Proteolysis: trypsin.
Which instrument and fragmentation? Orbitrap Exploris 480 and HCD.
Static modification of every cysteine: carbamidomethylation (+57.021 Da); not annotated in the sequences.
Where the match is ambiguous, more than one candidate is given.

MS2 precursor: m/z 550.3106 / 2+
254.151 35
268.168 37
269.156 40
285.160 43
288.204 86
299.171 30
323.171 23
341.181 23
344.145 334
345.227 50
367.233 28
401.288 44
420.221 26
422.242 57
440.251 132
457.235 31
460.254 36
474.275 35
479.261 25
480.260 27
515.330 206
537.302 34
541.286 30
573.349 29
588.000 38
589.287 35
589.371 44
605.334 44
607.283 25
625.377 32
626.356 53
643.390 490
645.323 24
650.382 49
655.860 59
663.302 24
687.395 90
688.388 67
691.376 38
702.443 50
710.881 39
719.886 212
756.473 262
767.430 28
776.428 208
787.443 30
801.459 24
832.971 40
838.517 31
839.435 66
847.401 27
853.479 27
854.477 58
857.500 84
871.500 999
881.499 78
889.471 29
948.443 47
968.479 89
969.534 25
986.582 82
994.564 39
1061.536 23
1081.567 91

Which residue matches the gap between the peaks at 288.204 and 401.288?
Gap: 113.084 | Match: leucine or isoleucine (L/I) | Residue mass: 113.084

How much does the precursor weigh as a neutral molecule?
It is 1098.607 Da, since (m/z − 1.00728) × 2 gives that value.

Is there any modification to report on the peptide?
Negative.

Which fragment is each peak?
288.204 [y2], 401.288 [y3], 515.330 [y4], 643.390 [y5], 756.473 [y6], 871.500 [y7], 344.145 [b3], 854.477 [y7-NH3]

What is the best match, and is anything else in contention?
1. DIDIQNLLR	0.99
Probable second peptide in the scan: ELGINVWLR (2+, m/z 550.32): 573.349 [y4], 626.356 [b6], 687.395 [y5], 857.500 [y7]